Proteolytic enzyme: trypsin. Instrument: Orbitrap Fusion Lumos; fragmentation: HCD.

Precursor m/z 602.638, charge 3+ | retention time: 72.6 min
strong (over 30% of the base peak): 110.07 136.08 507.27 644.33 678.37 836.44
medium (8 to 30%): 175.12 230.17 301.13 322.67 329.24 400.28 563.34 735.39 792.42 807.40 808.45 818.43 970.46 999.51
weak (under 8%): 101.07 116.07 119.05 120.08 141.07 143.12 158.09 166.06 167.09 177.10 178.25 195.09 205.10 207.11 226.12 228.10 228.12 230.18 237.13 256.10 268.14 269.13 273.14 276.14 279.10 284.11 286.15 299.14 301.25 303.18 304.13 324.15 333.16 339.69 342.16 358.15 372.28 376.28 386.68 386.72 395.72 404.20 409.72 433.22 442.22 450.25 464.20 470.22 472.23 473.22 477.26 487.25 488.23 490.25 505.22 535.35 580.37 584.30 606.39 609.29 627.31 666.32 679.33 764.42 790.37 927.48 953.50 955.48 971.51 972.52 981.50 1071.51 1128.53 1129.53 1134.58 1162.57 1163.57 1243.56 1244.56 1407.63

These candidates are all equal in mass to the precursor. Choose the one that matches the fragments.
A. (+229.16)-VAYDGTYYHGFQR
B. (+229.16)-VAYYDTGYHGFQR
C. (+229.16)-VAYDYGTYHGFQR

(+229.16)-VAYDGTYYHGFQR, listed as A.

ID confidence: 99%
Annotation:
ion	m/z
immonium Q	101.07
immonium H	110.07
immonium F	120.08
immonium Y	136.08
y1-NH3	158.09
int HG-CO	167.09
y1	175.12
int GF-CO	177.10
int HG	195.09
int GF	205.10
cleaved tag	230.17
int YH-CO	273.14
int FQ	276.14
int YD	279.10
y2-NH3	286.15
int YH	301.13
a1	301.25
y2	303.18
y5++	322.67
b1	329.24
int GFQ	333.16
int HGF	342.16
int YHG	358.15
a2	372.28
b2	400.28
y6++	404.20
y3-NH3	433.22
y3	450.25
int YYH	464.20
int HGFQ	470.22
y4-NH3	490.25
int YHGF	505.22
y4	507.27
a3	535.35
b3	563.34
y5-NH3	627.31
y5	644.33
b4	678.37
b5	735.39
y6-NH3	790.37
y6	807.40
a6	808.45
b6-H2O	818.43
b6	836.44
y7	970.46
a7	971.51
a7 13C	972.52
b7-H2O	981.50
b7	999.51
y8	1071.51
y9	1128.53
y9 13C	1129.53
a8	1134.58
b8	1162.57
b8 13C	1163.57
y10	1243.56
y10 13C	1244.56